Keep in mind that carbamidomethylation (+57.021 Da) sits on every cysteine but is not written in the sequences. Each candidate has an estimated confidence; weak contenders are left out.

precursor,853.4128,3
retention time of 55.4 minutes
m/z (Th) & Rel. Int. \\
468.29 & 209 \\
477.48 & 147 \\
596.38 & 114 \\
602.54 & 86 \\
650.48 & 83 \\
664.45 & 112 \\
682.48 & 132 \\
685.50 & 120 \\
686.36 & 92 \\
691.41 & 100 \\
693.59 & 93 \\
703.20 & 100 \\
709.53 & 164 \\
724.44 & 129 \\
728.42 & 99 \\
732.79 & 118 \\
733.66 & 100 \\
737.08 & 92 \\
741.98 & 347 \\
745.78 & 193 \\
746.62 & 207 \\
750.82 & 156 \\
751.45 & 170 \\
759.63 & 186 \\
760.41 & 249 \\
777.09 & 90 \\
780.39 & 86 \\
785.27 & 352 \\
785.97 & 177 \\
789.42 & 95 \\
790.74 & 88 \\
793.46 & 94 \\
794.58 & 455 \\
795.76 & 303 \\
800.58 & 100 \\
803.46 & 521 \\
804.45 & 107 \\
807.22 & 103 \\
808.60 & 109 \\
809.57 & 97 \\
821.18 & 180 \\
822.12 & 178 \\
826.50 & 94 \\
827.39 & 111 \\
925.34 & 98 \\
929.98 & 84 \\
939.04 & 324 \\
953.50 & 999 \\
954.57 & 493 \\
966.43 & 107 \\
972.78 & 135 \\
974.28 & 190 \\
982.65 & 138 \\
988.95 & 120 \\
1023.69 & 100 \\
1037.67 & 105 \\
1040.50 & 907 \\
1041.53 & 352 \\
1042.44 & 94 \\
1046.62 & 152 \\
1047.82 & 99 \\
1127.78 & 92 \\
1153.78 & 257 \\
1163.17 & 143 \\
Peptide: AHAITTSPYM(ox)GGDSLSPFLQYASK (0.99)
Chemical formula: C114H172N28O37S; Mass error: +0.3 ppm; Matched intensity: 46%; Backbone bonds with an ion: 10 of 23; Observed mass: 2557.217 Da; Residues the ladder does not order: A1-S7, P8-G12, D13-S14, P17-F18, S23-K24
Peak annotations:
  468.29 y4
  596.38 y5
  602.54 b12^2+
  664.45 b7-H2O
  682.48 b7
  691.41 y6-H2O
  709.53 y6
  794.58 b16-H2O^2+
  803.46 b16^2+
  939.04 y17^2+
  953.50 y8
  954.57 y8 iso1
  1040.50 y9
  1041.53 y9 iso1
  1127.78 b21^2+
  1153.78 y10
  1163.17 b22^2+

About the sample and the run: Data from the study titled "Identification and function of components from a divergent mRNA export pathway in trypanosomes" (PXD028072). Sample species: Trypanosoma cruzi Dm28c. Sample conditions: strain: Dm28c; genotype: wild type. The protease here was trypsin. The instrument in this experiment was LTQ Orbitrap XL ETD. Fragments were measured at unit resolution, so match them within 0.5 m/z.